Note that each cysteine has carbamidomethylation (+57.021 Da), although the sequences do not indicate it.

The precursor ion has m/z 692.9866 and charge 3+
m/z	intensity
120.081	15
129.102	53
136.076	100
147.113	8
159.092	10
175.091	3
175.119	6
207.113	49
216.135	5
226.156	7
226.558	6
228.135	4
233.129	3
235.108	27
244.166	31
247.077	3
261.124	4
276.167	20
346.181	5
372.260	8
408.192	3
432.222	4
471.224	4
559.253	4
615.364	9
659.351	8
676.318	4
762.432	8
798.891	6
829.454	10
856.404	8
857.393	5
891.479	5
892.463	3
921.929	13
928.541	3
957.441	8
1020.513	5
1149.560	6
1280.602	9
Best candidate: YAMDTSKMEEEFGWKPK
Est. probability: 99%
Lower-ranked matches: nothing close
Mods: none; Formula: C93H137N21O29S2; Protein's organism: Fervidobacterium pennivorans; Observed mass: 2075.938 Da; Residues the ladder does not order: T5-K7, G13-W14
Fragment assignments:
- 136.08: Y immonium
- 129.10: y1-H2O
- 207.11: a2
- 244.17: y2
- 235.11: b2
- 120.08: F immonium
- 921.93: y15 2+
- 159.09: W immonium
- 615.36: y5
- 1280.60: y10
- 856.40: y14 2+
- 147.11: y1
- 957.44: y16 2+
- 762.43: y6
- 372.26: y3
- 226.16: y2-H2O
- 1149.56: y9
- 798.89: y13 2+
- 216.14: int(SK)
- 1020.51: y8
- 891.48: y7
- 247.08: int(MD)

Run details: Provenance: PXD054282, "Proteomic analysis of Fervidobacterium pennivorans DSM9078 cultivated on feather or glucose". The analysed material came from Fervidobacterium pennivorans DSM 9078. The peptides result from digestion with trypsin. Recorded on Orbitrap Exploris 480.